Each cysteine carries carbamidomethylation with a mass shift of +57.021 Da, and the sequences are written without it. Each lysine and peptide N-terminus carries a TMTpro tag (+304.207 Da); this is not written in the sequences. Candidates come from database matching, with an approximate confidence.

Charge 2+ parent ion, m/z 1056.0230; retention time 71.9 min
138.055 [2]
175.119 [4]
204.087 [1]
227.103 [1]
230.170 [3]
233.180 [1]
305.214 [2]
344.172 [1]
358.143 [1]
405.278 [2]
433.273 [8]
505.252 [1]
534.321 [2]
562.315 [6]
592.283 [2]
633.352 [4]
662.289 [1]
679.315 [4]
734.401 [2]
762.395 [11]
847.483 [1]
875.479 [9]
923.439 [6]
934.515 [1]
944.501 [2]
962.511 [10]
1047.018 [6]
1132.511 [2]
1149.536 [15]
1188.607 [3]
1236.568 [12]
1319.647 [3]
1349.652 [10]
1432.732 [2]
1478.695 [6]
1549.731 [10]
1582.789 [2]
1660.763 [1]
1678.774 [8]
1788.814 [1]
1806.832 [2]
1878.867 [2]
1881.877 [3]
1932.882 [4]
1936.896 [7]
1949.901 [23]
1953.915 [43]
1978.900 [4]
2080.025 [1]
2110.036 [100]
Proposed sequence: QEAELSPEMISSGSWR
Assignment confidence: 99%
Other candidates: nothing close
Modifications: only the fixed ones | Elemental formula: C84[13C]7H144N22[15N]2O31S | Monoisotopic mass: 2110.0326 Da | Mass error: -0.5 ppm | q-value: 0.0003 | Measured neutral mass: 2110.031 Da
Fragment ions: 1149.536 y(10) | 1236.568 y(11) | 762.395 b(4) | 962.511 b(6) | 1549.731 y(14) | 1349.652 y(12) | 875.479 b(5) | 1678.774 y(15) | 433.273 b(1) | 562.315 b(2) | 923.439 y(8) | 1478.695 y(13) | 1047.018 precursor-H2O^2 | 633.352 b(3) | 679.315 y(6) | 175.119 y(1) | 1188.607 b(8) | 1319.647 b(9) | 305.214 cleaved tag | 944.501 b(6)-H2O | 405.278 a(1) | 734.401 a(4) | 592.283 y(5) | 534.321 a(2) | 1432.732 b(10) | 1132.511 y(10)-NH3 | 1660.763 y(15)-H2O | 505.252 y(4) | 847.483 a(5) | 344.172 y(2)-NH3 | 934.515 a(6) | 662.289 y(6)-NH3 | 227.103 int(PE) | 358.143 int(PEM)

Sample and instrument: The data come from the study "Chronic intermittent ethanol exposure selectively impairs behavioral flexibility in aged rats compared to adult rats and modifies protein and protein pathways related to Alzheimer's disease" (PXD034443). Species of origin: Rattus norvegicus. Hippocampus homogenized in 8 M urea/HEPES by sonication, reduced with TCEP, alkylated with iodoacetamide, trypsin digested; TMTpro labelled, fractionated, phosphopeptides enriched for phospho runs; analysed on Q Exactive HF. Recorded for this sample: material: hippocampus; time: young adult (8 weeks old at start); tmt mix: ethanol gavage and water gavage rats; fraction: 15. Digestion of the proteins employed trypsin. The instrument was Q Exactive HF.